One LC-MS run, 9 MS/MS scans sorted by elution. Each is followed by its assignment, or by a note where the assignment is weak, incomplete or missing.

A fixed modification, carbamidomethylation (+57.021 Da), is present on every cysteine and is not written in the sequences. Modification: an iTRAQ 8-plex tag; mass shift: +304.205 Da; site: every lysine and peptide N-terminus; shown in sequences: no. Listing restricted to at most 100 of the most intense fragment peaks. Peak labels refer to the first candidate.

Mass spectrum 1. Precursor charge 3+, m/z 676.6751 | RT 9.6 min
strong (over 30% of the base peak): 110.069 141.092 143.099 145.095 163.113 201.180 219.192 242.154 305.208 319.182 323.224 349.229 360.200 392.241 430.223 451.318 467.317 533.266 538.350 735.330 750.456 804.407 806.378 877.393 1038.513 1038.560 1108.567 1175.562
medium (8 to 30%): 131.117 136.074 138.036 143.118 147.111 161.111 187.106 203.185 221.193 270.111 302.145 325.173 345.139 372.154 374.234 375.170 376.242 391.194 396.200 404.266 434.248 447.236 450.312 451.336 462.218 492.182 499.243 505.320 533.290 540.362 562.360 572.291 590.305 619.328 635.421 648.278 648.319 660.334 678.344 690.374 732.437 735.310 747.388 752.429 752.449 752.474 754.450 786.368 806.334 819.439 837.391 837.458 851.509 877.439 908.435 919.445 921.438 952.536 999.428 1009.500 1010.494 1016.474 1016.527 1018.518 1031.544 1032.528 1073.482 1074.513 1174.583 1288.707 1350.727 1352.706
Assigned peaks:
- y3+, 391.194
- b1+, 392.241
- b2+, 505.320
- y5+, 533.266
- b3+, 562.360
- y7+, 735.330
- y8+, 806.378
- b6-H2O+, 819.439
- b6+, 837.458
- y9+, 877.393
Peptide: SLGTSSSGGIAASDAASER (0.70)
Neutral mass: 2027.003 Da

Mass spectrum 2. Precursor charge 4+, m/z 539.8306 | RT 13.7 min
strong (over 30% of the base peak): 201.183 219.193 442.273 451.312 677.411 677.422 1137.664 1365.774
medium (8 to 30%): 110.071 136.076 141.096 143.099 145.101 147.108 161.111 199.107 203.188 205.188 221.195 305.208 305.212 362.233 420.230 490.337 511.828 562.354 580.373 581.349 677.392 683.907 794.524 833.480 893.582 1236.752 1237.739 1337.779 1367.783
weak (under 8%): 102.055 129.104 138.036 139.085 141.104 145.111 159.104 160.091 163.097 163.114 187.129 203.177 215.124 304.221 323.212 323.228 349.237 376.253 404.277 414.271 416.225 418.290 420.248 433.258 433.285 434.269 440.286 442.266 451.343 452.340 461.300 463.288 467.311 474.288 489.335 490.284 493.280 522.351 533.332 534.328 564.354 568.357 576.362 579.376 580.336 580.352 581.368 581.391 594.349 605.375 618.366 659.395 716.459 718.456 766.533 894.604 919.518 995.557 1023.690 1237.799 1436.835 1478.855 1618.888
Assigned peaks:
- immonium E, 102.055
- intact tag, 305.212
- b1+, 362.233
- y1+, 451.312
- b4++, 511.828
- y2-H2O+, 562.354
- y2+, 580.352
- y3-H2O+, 659.395
- y3+, 677.411
- a2+, 766.533
- b2+, 794.524
- b3+, 893.582
- y5+, 919.518
- b5+, 1137.664
- b6+, 1236.752
- a7+, 1337.779
- b7+, 1365.774
- b8+, 1478.855
Peptide: GKVEDVELPEK isolated at M+1 (0.99)
Modified residues: only the fixed ones | Matched intensity: 32% | Bond coverage: 10 of 10 | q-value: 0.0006 | Neutral mass: 2155.293 Da (M+1 peak)

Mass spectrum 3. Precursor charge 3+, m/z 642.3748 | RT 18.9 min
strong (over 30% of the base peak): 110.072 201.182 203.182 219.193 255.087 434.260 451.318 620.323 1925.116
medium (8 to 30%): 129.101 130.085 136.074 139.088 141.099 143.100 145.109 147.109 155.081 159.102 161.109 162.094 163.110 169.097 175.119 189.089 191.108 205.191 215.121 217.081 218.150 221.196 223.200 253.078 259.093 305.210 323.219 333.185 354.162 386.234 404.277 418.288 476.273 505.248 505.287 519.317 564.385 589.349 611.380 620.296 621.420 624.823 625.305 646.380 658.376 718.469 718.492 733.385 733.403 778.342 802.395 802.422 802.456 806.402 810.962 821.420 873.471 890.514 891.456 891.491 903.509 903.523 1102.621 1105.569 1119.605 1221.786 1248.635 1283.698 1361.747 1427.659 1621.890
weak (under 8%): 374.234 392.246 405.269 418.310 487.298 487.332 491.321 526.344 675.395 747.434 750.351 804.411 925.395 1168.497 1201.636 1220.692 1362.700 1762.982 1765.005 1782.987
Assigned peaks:
- intact tag, 305.210
- b1+, 434.260
- y1+, 451.318
- b2+, 505.287
- b3+, 620.323
- y3+, 621.420
- y4+, 718.469
- b4+, 733.403
- b5-H2O+, 802.422
- b6-H2O+, 873.471
- b6+, 891.456
- b8+, 1105.569
Peptide: EADLSAVDTPGIK isolated at M+1 (0.99)
Modified residues: only the fixed ones | Matched intensity: 18% | Bond coverage: 9 of 12 | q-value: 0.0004 | Neutral mass: 1924.103 Da (M+1 peak)

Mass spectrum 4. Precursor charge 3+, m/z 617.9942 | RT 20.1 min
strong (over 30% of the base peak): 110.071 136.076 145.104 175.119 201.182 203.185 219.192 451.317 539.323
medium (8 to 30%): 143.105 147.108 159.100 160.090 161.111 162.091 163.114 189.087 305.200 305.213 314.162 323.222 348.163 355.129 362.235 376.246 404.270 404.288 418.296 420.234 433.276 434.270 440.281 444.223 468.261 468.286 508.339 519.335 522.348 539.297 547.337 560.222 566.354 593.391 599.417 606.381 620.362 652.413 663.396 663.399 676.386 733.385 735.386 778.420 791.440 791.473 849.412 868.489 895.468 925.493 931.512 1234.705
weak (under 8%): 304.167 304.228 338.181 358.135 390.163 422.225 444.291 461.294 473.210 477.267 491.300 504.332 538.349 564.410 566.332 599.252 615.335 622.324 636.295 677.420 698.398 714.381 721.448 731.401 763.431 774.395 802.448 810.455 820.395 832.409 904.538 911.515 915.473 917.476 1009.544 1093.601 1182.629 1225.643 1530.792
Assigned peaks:
- immonium Y, 136.076
- intact tag, 305.213
- a1+, 440.281
- y1+, 451.317
- b2+, 539.323
- y2+, 566.354
- y3+, 663.399
- y4+, 778.420
- b5+, 868.489
- b6+, 925.493
Peptide: YAISEGFDPDK isolated at M+2 (0.98)
Modified residues: only the fixed ones | Matched intensity: 19% | Bond coverage: 7 of 10 | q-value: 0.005 | Neutral mass: 1850.961 Da (M+2 peak)

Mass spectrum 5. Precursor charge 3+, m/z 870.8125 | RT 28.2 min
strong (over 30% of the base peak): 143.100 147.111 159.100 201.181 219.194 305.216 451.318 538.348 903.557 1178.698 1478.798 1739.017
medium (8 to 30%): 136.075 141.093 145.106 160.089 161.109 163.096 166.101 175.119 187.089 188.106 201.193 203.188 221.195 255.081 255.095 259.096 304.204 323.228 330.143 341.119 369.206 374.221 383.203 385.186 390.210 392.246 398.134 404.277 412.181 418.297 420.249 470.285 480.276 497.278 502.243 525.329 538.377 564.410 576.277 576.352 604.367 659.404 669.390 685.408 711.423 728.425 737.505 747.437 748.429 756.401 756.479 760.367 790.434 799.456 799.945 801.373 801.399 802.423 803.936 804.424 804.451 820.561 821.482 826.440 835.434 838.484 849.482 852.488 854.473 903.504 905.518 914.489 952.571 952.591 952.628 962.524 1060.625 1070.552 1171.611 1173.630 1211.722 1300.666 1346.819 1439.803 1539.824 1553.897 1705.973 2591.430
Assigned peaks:
- immonium Y, 136.075
- y1+, 175.119
- y4+, 390.210
- b1+, 418.297
- y6+, 576.277
- b11-H2O++, 790.434
- b11++, 799.456
- y8+, 801.373
- b4-NH3+, 821.482
- b13++, 905.518
- y11+, 1070.552
- y12+, 1171.611
- b7+, 1211.722
- y13+, 1300.666
- b9+, 1439.803
Peptide: LTYRPIYVETGVIPQAN(+0.98)GSAR (0.90)
Modified residues: deamidation on N17 | Precursor mass error: +1.4 ppm | Matched intensity: 13% | Bond coverage: 10 of 20 | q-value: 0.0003 | Neutral mass: 2609.416 Da

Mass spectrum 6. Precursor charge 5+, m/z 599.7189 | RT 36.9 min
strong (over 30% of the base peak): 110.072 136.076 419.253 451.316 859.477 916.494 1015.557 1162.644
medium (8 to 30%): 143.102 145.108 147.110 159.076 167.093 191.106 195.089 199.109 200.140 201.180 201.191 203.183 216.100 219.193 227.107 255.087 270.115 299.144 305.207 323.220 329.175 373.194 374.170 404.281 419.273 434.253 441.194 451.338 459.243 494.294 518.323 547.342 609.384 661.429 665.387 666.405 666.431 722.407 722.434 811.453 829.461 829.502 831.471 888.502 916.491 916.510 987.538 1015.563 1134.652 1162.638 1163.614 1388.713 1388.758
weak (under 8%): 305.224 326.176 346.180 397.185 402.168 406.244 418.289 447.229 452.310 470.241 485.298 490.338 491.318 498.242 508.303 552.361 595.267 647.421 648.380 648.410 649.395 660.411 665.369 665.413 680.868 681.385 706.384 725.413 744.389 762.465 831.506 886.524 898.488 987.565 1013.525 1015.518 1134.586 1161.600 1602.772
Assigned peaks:
- immonium H, 110.072
- immonium Y, 136.076
- FPE internal, 374.170
- b1+, 419.253
- PEVD internal, 441.194
- y1+, 451.316
- a2+, 490.338
- b2+, 518.323
- y2+, 552.361
- y3+, 609.384
- y4-H2O+, 648.410
- y4-NH3+, 649.395
- b3+, 665.387
- y4+, 666.405
- b4+, 722.407
- b11++, 744.389
- y5-H2O+, 811.453
- y5+, 829.461
- a5+, 831.471
- b5+, 859.477
- b6-H2O+, 898.488
- y14++, 916.491
- b6+, 916.494
- a7+, 987.565
- b7+, 1015.563
- b8+, 1162.638
- b10+, 1388.713
Peptide: NVFGHGVFPEVDATNLYYGGTK isolated at M+1 (0.80) / NVFGHGVFPEVDATN(+0.98)LYYGGTK (0.15)
Neutral mass: 2993.558 Da (M+1 peak)

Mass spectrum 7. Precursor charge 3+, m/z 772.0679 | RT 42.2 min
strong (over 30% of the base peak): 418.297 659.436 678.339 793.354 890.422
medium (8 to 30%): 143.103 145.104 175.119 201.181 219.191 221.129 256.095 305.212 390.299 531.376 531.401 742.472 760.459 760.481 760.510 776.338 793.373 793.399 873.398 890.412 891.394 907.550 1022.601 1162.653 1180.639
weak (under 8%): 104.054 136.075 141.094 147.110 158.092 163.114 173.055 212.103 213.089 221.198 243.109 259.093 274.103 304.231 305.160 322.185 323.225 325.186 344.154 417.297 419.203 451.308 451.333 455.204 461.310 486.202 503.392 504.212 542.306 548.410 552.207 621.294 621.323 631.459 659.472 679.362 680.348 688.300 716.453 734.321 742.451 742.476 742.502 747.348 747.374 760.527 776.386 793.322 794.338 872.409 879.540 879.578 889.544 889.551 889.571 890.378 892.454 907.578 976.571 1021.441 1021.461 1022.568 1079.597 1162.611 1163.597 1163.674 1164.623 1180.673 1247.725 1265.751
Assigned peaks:
- immonium M, 104.054
- y1-NH3+, 158.092
- N(+0.98)G internal, 173.055
- y1+, 175.119
- QN internal, 243.109
- N(+0.98)GT internal, 274.103
- y2-NH3+, 305.160
- intact tag, 305.212
- y2+, 322.185
- a1+, 390.299
- b1+, 418.297
- y3-NH3+, 419.203
- a2+, 503.392
- b2+, 531.376
- y5+, 621.323
- b3+, 659.436
- y6+, 678.339
- b4-H2O+, 742.476
- b4+, 760.481
- y7-NH3+, 776.338
- y7+, 793.354
- y8-NH3+, 873.398
- b5-H2O+, 889.544
- y8+, 890.412
- b5+, 907.550
- y9+, 1021.461
- b6+, 1022.568
- b7+, 1079.597
- b8-H2O+, 1162.653
- b8-NH3+, 1163.597
- b8+, 1180.639
Peptide: ILQTFN(+0.98)GTIMPN(+0.98)GGQNFR (0.99)
Modified residues: deamidation on N6 and deamidation on N12 | Precursor mass error: +3.8 ppm | Matched intensity: 48% | Bond coverage: 15 of 17 | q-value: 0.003 | Neutral mass: 2313.182 Da

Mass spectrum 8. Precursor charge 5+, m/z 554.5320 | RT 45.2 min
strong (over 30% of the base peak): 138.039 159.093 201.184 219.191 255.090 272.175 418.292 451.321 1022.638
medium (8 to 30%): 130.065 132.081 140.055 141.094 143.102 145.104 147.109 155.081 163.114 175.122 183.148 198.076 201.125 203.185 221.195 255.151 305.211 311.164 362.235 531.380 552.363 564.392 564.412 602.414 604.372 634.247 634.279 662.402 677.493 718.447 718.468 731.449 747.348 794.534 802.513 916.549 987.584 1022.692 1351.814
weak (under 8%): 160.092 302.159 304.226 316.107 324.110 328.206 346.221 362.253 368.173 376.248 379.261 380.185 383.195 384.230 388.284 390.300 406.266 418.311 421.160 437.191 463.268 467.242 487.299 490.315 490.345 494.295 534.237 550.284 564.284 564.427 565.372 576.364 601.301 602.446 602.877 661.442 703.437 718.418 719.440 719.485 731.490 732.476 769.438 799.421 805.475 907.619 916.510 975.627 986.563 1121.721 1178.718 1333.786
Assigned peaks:
- immonium W, 159.093
- intact tag, 305.211
- b1+, 362.235
- y1+, 451.321
- b5-H2O++, 552.363
- y2+, 564.412
- b6-H2O++, 602.877
- y3+, 661.442
- y4+, 718.468
- b8++, 769.438
- b2+, 794.534
- b3+, 907.619
- b4+, 1022.638
- b5+, 1121.721
- b7-H2O+, 1333.786
- b7+, 1351.814
Peptide: GKLDVTEWLTN(+0.98)ALGPLK (0.70) / GKLDVTEWLTNALGPLK isolated at M+1 (0.20)
Neutral mass: 2767.624 Da

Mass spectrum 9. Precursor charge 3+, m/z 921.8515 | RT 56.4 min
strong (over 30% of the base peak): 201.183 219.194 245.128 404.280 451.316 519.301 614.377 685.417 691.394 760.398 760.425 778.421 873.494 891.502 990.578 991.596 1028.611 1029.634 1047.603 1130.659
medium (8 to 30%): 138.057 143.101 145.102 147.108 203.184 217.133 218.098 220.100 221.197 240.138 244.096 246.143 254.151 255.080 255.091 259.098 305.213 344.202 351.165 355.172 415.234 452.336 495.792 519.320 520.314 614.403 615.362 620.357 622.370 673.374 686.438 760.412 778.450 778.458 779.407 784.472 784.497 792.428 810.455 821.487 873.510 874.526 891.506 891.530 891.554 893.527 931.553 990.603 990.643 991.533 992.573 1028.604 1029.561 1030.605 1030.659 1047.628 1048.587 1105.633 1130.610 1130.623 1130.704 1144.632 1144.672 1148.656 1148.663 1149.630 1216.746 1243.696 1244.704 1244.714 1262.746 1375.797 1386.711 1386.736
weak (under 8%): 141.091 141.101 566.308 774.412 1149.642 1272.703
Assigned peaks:
- intact tag, 305.213
- b1+, 404.280
- PFVA internal, 415.234
- y1+, 451.316
- b2+, 519.301
- y2+, 614.377
- b3+, 620.357
- b4-H2O+, 673.374
- y3+, 685.417
- b4+, 691.394
- b5-H2O+, 760.412
- b5+, 778.421
- y4+, 784.497
- b6-H2O+, 873.494
- b6+, 891.506
- y5+, 931.553
- b7+, 990.578
- y6+, 1028.611
- b8+, 1047.603
- b9-H2O+, 1130.623
- b9+, 1148.656
- b10-H2O+, 1243.696
- b10-H2O+ isotope, 1244.704
- y9+, 1386.711
Peptide: VDTASIVGTLIDQDPFVAYK isolated at M+3 (0.99)
Modified residues: only the fixed ones | Matched intensity: 39% | Bond coverage: 16 of 19 | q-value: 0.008 | Neutral mass: 2762.533 Da (M+3 peak)

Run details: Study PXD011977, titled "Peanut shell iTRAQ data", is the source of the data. Sample species: Arachis hypogaea. Conditions of this sample: run type: fraction series; material: shell; extract: high-pH reversed-phase peptide fraction; itraq channels: mixed treatment conditions. enzyme=trypsin. The peptides were measured on TripleTOF 5600.